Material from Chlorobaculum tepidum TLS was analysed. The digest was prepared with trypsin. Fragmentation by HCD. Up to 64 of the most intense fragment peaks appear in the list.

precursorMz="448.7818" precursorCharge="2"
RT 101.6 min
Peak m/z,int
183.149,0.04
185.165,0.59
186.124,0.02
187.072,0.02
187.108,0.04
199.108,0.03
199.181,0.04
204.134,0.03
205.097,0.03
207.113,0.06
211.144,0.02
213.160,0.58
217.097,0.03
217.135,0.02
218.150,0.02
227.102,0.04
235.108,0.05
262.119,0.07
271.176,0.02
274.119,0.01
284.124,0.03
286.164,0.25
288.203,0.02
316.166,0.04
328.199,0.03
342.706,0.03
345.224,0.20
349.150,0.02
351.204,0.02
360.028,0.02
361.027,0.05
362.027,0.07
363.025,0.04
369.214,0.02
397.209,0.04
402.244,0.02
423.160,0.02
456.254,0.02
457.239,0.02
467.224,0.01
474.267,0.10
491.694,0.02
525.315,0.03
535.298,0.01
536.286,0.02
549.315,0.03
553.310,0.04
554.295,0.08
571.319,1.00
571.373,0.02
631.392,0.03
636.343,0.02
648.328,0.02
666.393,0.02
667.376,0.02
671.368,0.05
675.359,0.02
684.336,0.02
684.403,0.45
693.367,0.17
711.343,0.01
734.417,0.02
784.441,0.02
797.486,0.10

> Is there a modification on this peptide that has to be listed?
None to report.

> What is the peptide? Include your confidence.
VLLPEGIR
Certainty: near certain, 99%

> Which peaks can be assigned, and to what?
288.203  y2
345.224  y3
474.267  y4
571.319  y5
286.164  y5++
684.403  y6
342.706  y6++
797.486  y7
213.160  b2
271.176  y2-NH3
328.199  y3-NH3
456.254  y4-H2O
457.239  y4-NH3
553.310  y5-H2O
554.295  y5-NH3
666.393  y6-H2O
667.376  y6-NH3
185.165  a2
183.149  LP-CO internal
187.072  EG internal
199.108  PE-CO internal
211.144  LP internal
227.102  PE internal
284.124  PEG internal
397.209  LPEG internal
Apparently also in the isolation window: GFGSFNIR/2 at m/z 449.23, with b2 205.097, b3 262.119, b4 349.150, y3 402.244, y4 549.315, y5 636.343, y6 693.367